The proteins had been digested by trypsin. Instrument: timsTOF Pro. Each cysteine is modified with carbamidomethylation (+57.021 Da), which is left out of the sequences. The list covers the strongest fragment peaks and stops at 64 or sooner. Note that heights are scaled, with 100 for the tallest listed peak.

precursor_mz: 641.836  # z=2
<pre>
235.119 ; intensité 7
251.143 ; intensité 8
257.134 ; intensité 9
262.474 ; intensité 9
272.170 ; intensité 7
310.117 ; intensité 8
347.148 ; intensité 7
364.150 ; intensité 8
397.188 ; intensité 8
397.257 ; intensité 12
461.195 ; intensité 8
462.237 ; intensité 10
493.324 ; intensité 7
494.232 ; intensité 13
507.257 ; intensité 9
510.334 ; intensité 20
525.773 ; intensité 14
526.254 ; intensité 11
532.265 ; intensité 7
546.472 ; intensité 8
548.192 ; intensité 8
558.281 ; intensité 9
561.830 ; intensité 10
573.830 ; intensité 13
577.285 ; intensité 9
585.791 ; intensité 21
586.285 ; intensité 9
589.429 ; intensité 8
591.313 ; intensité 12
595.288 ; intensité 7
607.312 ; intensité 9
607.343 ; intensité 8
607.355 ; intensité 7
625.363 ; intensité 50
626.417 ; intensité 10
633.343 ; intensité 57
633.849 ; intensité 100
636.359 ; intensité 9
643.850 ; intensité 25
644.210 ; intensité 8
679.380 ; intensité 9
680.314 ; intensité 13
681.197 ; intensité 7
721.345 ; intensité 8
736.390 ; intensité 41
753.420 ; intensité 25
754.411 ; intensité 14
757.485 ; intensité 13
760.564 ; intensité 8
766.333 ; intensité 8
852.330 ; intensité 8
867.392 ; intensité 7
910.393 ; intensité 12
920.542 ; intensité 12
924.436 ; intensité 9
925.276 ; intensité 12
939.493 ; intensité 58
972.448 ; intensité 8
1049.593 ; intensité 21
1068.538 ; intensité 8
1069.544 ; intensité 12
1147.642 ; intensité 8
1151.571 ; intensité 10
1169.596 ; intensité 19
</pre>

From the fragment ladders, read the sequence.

Precursor m/z 641.836 at 2+ works out to 1281.657 Da neutral mass.

Stepping through the y ions from the C-terminus, beginning from water plus a proton (19.018):
y(n) 397.257: +378.239 = residues left unassigned
y(n) 510.334: +113.077 = L/I
y(n) 625.363: +115.029 = D
y(n) 753.420: +128.057 = Q
y(n) 939.493: +186.073 = W
y(n) 1068.538: +129.045 = E
y(n) 1169.596: +101.058 = T
Step from the final y ion to the whole peptide (MH+): 113.07 = L/I

From these steps alone: LTEWQDL<gap 378.239>. I and L are not distinguished.

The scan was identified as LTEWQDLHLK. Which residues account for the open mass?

378.239: HLK, 378.238 by calculation
The whole peptide comes to 1281.672 Da, against 1281.657 measured.

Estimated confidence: 99%
Fragment matches: 939.493 y7; 625.363 y5; 736.390 y6-NH3; 753.420 y6; 510.334 y4; 1169.596 y9; 525.773 y8-H2O 2+; 494.232 int QDLH; 397.257 y3; 526.254 y8-NH3 2+; 1151.571 y9-H2O; 1068.538 y8; 607.355 y5-H2O